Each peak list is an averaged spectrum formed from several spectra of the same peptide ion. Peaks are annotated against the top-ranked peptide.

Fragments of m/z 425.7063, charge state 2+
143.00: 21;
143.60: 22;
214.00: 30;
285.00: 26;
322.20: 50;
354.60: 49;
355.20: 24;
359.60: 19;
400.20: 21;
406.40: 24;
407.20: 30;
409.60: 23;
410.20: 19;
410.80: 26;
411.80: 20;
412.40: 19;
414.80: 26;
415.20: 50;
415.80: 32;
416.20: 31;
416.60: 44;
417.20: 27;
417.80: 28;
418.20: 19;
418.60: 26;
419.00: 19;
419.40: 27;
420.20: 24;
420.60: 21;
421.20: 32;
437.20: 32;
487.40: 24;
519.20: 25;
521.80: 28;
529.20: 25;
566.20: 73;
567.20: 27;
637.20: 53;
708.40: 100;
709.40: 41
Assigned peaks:
322.20: y2 +FR
437.20: y3 +D
566.20: y4 +E
637.20: y5 +A
708.40: y6 +A
354.60: y6++
143.00: b2 +AA
214.00: b3 +A
285.00: b4 +A
529.20: b6 +ED
416.60: parent-H2O++
567.20: y4 isotope
709.40: y6 isotope
Peptide candidates:
1. AAAAEDFR - 0.99
PTMs: none
Matched intensity: 45%
Bonds covered: 5 of 7

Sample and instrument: The sample was prepared from Danio rerio. Fragmentation method: CID. Fragment m/z values are accurate only to about 0.5.